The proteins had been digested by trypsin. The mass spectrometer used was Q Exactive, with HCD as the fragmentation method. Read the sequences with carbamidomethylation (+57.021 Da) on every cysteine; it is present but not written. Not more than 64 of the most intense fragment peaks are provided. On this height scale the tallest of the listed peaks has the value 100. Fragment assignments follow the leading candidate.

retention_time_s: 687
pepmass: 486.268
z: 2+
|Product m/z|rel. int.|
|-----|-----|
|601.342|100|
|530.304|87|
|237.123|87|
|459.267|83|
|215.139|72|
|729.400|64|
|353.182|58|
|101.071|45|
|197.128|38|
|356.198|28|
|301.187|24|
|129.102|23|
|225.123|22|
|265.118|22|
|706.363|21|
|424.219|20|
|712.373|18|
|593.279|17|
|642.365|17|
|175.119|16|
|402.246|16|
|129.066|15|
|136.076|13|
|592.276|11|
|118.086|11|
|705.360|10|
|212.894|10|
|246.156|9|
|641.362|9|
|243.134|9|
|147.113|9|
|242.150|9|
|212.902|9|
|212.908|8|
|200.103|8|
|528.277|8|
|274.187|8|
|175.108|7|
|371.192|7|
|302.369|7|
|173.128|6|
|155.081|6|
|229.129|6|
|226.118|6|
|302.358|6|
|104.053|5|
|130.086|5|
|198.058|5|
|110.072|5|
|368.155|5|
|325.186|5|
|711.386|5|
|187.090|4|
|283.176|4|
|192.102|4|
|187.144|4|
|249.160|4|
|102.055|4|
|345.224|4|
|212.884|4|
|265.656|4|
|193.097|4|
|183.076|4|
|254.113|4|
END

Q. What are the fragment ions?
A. y1 at 175.119 | y2 at 246.156 | y3 at 345.224 | y4 at 402.246 | y5 at 459.267 | y6 at 530.304 | y6²⁺ at 265.656 | y7 at 601.342 | y8 at 729.400 | b2 at 243.134 | b3 at 371.192 | y2-NH3 at 229.129 | y8-NH3 at 712.373 | b2-H2O at 225.123 | b3-H2O at 353.182 | b4-H2O at 424.219 | a1 at 102.055 | a2 at 215.139 | int. AG at 129.066 | int. QA at 200.103 | int. IQ at 242.150 | immonium Q at 101.071

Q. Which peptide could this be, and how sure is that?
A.
1) EIQAAGGVAR (very strong)

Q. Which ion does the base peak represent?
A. The signal at m/z 601.342 corresponds to y7, namely the last 7 residues (AAGGVAR), charge 1+.

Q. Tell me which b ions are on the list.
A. b2 and b3.